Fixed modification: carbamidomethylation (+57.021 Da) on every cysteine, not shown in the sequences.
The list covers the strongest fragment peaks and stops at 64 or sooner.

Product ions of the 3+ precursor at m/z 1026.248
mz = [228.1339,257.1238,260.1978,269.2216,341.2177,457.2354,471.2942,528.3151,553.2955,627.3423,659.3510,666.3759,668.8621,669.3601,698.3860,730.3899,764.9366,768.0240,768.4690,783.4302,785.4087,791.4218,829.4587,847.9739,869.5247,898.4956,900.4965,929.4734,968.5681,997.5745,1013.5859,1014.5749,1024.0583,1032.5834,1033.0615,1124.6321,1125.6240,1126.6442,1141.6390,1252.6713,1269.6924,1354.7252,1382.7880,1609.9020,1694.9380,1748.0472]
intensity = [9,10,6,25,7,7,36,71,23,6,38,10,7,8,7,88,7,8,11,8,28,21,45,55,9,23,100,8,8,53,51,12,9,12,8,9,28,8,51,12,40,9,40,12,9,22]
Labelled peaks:
260.1978 y2+ +IK
471.2942 y4+ +PN
528.3151 y5+ +G
659.3510 y6+ +M
730.3899 y7+ +A
829.4587 y8+ +V
900.4965 y9+ +A
1013.5859 y10+ +L
1141.6390 y11+ +Q
1269.6924 y12+ +Q
1382.7880 y13+ +L
1609.9020 y15+ +NI
228.1339 b2+ +LN
785.4087 b7+
898.4956 b8+ +L
997.5745 b9+ +V
1125.6240 b10+ +Q
627.3423 b11++ +Q
1354.7252 b12+ +T
791.4218 b14++ +LN
1694.9380 b15+ +I
847.9739 b15++
1032.5834 b18++ +LQQ
1124.6321 b20++ +LA
1252.6713 y12-NH3+
668.8621 b12-H2O++
669.3601 b12-NH3++
1024.0583 b18-NH3++
257.1238 internal QQ
341.2177 internal LVQ
First choice: LNDSNKILVQQTLNILQQLAVAMGPNIK (99%)
Modified residues: none
Theoretical neutral mass: 3075.7114 Da
Explained intensity: 83%
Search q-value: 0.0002
From protein: Cytoskeleton-associated protein 5 (CKAP5, Q14008)
Measured neutral mass: 3075.722 Da
Order not fixed by the main ion series: L1-N2, D3-I7, P25-N26, I27-K28

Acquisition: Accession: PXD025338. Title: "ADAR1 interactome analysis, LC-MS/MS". The sample originates from Homo sapiens. Transduced HEK-293T cells lysed in 1% NP-40; anti-FLAG or anti-MYC immunoprecipitation, urea wash and 8 M urea elution; LC-MS/MS on Q Exactive, searched as human isoforms database. Recorded for this sample: strain: HEK-293T; material: cells. Proteins were subjected to digestion with trypsin. Measured on Q Exactive (HCD).